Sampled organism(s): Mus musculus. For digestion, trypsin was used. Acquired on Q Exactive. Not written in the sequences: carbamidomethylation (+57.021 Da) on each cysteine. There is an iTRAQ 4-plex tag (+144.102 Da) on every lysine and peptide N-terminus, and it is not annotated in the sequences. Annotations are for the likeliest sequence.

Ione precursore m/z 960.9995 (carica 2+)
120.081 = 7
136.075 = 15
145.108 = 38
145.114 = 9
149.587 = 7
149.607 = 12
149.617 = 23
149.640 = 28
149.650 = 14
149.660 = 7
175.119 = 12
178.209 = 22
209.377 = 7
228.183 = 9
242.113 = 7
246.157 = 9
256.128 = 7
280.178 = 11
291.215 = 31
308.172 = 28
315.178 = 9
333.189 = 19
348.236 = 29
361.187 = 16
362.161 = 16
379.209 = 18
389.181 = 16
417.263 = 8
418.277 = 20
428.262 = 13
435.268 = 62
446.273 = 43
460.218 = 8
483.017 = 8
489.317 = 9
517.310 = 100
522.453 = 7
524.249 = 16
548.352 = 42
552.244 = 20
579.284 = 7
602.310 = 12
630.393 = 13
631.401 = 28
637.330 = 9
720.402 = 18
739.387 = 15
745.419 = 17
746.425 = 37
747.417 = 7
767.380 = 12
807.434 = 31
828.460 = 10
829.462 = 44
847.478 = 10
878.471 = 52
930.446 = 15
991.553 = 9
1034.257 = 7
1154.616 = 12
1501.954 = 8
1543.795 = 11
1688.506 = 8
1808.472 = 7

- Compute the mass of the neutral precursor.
  It is 1919.984 Da, since (m/z − 1.00728) × 2 gives that value.

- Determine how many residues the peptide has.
  16 residues in total.

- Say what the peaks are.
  {"291.22": "y1", "348.24": "y2", "435.27": "y3", "548.35": "y4", "720.40": "y6", "807.43": "y7", "878.47": "y8", "991.55": "y9", "1154.62": "y10", "308.17": "b1", "379.21": "b2", "767.38": "b6", "930.45": "b7", "602.31": "b5-H2O", "280.18": "a1", "739.39": "a6", "242.11": "internal PSG", "256.13": "internal APS", "389.18": "internal PSGF", "552.24": "internal PSGFY", "120.08": "F immonium", "136.08": "Y immonium", "145.11": "tag ion"}

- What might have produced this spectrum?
  YAPSGFYIASGDISGK (prob. 99%)